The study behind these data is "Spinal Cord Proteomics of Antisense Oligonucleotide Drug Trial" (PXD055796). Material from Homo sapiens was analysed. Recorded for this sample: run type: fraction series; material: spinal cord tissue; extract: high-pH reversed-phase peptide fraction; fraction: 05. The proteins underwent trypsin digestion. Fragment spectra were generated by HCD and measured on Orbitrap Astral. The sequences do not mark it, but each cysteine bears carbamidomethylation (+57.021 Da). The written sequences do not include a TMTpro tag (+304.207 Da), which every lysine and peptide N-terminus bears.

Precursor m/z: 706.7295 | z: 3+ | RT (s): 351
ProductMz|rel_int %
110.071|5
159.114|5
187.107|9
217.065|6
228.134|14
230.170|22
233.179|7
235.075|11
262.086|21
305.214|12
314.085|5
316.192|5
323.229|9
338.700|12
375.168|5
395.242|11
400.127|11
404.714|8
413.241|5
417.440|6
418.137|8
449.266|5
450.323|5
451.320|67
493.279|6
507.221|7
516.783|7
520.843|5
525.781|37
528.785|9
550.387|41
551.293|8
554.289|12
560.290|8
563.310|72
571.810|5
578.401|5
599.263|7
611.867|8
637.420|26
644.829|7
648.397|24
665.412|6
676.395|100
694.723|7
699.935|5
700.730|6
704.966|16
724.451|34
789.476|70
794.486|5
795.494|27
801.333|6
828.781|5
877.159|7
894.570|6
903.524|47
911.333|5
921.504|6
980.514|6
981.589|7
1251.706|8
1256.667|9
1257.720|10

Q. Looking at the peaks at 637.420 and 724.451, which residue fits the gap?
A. The step is 87.031; serine (S) has residue mass 87.032 and matches it.

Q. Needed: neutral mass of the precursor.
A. Computed: 2117.167 Da. Method: (m/z − 1.00728) × 3.

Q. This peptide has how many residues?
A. A total of 15 residues.

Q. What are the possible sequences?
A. SGNIINM(+15.99)SSVASSVK (prob. 99%)

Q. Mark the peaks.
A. 676.395 [b4]; 563.310 [b3]; 789.476 [b5]; 451.320 [y1]; 903.524 [b6]; 550.387 [y2]; 724.451 [y4]; 795.494 [y5]; 637.420 [y3]; 648.397 [a4]; 262.086 [internal NM(+15.99)]; 228.134 [internal NI]; 305.214 [tag ion]; 235.075 [internal M(+15.99)S]; 187.107 [internal SV]; 981.589 [y7]; 217.065 [internal M(+15.99)S-18]; 700.730 [precursor-18^3]; 375.168 [internal INM(+15.99)]; 159.114 [internal SV-28]; 449.266 [b2]

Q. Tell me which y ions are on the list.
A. y1, y2, y3, y4, y5 and y7.

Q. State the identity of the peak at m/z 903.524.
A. Assignment for m/z 903.524: b6, i.e. the first 6 residues (SGNIIN), charge 1+.

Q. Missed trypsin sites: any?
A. Count: 0.

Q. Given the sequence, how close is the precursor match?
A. The computed m/z is 706.7289; the error is therefore +0.9 ppm.